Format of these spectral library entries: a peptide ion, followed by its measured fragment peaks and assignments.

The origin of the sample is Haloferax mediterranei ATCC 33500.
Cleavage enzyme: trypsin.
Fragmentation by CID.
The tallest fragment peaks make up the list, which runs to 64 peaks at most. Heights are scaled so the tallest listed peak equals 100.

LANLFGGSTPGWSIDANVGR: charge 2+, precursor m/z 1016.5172
70.065 12 imm(P)
87.054 11 imm(N)
101.069 9
175.116 16 y1
185.128 9 b2
228.135 11 int. NL
230.111 11
232.138 35 y2
271.175 14 a3
299.172 60 b3
314.220 10
327.163 13
331.209 20 y3
359.167 9
384.256 28 a4
412.255 33 b4
445.249 14 y4
446.231 18
486.235 13
488.248 14
514.231 16
516.285 19 y5
531.321 17
559.319 51 b5
599.319 10 b6-NH3
616.335 8 b6
631.310 26 y6
656.336 20 b7-NH3
731.341 8
743.387 13
758.784 11
760.395 20 b8
811.398 21
826.410 9
831.427 14 y8
833.452 9 a9
843.432 32 b9-H2O
844.423 8 b9-NH3
861.440 28 b9
903.621 12
925.057 10
937.987 10
945.803 18
946.127 9
970.758 8
972.444 9
975.794 11
977.289 10
994.543 8
998.493 22 b11-NH3
1007.510 20 parent-H2O²⁺
1008.920 28
1013.006 11
1074.523 10 y10
1171.583 100 y11
1172.572 40
1173.600 10
1272.632 17 y12
1273.613 8
1359.661 9 y13
1383.703 12 b14-H2O
1416.692 19 y14
1473.705 45 y15
1620.768 24 y16
Match confidence: 0.99